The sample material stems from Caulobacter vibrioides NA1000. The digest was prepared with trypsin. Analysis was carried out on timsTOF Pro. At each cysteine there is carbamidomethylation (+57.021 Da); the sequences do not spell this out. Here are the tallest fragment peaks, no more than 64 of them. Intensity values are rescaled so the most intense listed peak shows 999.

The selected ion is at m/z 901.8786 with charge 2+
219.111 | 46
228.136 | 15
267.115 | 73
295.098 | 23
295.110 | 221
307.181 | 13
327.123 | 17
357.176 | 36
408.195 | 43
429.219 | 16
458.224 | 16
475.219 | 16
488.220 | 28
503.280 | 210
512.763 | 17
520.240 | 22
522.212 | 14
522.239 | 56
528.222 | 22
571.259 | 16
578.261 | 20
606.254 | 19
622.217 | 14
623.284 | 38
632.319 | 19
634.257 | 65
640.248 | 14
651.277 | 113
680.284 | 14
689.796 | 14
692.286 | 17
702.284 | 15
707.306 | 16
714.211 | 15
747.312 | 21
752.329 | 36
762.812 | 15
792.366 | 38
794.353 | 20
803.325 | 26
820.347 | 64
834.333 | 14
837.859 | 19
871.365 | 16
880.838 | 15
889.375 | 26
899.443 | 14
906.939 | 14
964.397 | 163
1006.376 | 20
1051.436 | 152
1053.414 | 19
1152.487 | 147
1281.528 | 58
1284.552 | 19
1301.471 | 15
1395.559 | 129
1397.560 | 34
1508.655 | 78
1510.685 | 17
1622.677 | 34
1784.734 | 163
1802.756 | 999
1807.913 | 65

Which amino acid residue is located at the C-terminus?
K (lysine).

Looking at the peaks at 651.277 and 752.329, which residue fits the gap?
The gap is 101.052, which matches threonine (T), residue mass 101.048.

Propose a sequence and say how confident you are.
YMINETSGDCEPTSAK
Conf.: 99%

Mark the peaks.
228.136: int(IN)
267.115: a2
295.110: b2
357.176: int(INE)
408.195: b3
458.224: int(INET)
488.220: int(MINE)
503.280: y5
522.239: b4
623.284: a5
632.319: y6
634.257: b5-NH3
651.277: b5
752.329: b6
792.366: y7
820.347: y15++
889.375: y8-H2O
964.397: y9
1051.436: y10
1152.487: y11
1281.528: y12
1395.559: y13
1397.560: b12
1508.655: y14
1622.677: y15-NH3
1802.756: p

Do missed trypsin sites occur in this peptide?
None present.

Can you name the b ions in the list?
b2, b3, b4, b5, b6 and b12.